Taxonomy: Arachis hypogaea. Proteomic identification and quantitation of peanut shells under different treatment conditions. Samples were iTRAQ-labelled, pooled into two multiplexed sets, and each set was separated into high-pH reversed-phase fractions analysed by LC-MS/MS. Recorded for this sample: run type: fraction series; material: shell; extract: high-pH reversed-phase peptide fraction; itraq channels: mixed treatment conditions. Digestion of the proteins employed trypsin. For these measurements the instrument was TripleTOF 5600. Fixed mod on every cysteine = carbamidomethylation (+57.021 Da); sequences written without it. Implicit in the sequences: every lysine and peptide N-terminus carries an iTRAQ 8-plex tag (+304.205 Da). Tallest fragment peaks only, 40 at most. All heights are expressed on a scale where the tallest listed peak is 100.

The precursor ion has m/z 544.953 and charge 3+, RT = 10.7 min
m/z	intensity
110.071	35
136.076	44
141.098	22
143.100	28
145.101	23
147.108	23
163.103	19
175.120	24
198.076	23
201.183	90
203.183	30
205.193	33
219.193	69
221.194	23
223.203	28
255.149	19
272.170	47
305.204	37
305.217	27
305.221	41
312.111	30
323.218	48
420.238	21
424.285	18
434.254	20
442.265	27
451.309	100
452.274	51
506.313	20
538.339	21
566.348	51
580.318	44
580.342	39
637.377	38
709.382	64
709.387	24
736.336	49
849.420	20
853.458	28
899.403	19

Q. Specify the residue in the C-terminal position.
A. Lysine [K].

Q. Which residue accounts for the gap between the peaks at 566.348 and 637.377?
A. The gap is 71.029, which matches alanine (A), residue mass 71.037.

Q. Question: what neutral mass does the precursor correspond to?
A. Taking the proton mass 1.00728 off the m/z and then multiplying by 3 gives 1631.837 Da.

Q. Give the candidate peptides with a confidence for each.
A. FQEASEADK
Conf.: 0.99

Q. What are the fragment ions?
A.
ion	m/z
a1	424.285
b1	452.274
y2	566.348
b2	580.342
y3	637.377
b3	709.382
y5	853.458

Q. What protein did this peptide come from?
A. Uncharacterized protein (Ahy_B07g088960, A0A444YG39), residues 569 to 577; number of other genes with the same peptide: 2.

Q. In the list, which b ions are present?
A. b1, b2 and b3.

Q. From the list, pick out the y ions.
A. y2, y3 and y5.